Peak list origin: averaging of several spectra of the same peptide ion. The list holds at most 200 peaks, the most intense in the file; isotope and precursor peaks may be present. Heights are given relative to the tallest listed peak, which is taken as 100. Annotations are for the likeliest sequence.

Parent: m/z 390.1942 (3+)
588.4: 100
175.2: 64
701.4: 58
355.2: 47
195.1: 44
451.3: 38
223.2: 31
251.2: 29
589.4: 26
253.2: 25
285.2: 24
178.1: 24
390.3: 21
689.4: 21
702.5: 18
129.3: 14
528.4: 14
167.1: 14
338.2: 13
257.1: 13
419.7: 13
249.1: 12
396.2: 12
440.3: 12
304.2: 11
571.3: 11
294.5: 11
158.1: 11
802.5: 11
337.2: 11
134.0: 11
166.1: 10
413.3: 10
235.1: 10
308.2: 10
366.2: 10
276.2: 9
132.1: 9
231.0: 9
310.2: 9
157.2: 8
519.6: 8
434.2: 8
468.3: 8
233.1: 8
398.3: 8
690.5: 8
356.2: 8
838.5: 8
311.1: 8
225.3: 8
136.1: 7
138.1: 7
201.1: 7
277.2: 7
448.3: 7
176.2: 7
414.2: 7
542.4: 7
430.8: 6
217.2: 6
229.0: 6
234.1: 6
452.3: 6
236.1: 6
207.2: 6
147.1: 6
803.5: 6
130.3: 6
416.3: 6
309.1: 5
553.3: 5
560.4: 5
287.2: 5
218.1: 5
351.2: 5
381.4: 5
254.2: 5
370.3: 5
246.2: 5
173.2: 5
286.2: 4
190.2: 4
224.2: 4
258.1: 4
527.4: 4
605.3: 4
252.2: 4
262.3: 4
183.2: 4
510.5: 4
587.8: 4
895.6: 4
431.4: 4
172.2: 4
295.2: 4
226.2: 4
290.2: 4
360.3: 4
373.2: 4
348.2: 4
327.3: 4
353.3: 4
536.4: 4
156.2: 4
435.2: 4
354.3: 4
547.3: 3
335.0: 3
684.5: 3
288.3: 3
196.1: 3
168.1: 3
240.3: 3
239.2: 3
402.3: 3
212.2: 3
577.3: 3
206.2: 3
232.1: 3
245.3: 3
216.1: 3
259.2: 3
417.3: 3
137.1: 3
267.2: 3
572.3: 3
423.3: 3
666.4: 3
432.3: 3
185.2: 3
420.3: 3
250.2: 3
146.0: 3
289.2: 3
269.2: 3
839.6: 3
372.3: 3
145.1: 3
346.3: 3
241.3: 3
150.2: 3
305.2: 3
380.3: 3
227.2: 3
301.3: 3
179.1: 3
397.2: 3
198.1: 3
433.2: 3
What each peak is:
157.2	y1-H2O+
175.2	y1+
304.2	y2+
419.7	y6++
434.2	y3-NH3+
451.3	y3+
452.3	y3+ iso1
468.3	b4+
528.4	y8++
571.3	y4-NH3+
572.3	y4-NH3+ iso1
588.4	y4+
589.4	y4+ iso1
701.4	y5+
702.5	y5+ iso1
838.5	y6+
839.6	y6+ iso1
Call: IC[Carbamidomethyl]GHIHFER
Posterior probability: 0.99
Elemental formula: C51H77N17O13S; Calculated mass: 1167.5607 Da; Backbone bonds with an ion: 7 of 8

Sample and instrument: Sample organism: Zea mays. MS/MS fragmentation: HCD. Fragment masses are of low resolution, good to about 0.5 m/z.